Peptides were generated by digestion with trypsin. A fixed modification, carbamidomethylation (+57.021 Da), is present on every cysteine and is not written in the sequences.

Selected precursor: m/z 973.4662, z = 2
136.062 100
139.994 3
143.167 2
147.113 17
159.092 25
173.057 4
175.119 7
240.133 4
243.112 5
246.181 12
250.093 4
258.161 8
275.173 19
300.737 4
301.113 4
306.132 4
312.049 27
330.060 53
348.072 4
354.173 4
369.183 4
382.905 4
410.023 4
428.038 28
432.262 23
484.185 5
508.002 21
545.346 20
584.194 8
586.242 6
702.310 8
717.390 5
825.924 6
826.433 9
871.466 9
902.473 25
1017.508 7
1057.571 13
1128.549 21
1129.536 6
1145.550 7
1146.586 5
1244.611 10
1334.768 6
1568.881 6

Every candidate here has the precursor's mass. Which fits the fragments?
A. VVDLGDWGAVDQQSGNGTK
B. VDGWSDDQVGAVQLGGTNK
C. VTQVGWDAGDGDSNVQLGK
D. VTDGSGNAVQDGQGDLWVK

D, which is VTDGSGNAVQDGQGDLWVK.

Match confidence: 0.99
Labelled peaks: 147.113 [y1], 246.181 [y2], 432.262 [y3], 545.346 [y4], 717.390 [y6], 902.473 [y8], 1017.508 [y9], 1145.550 [y10], 1244.611 [y11], 702.310 [b8], 1128.549 [y10-NH3], 301.113 [int. QDG], 159.092 [immonium W]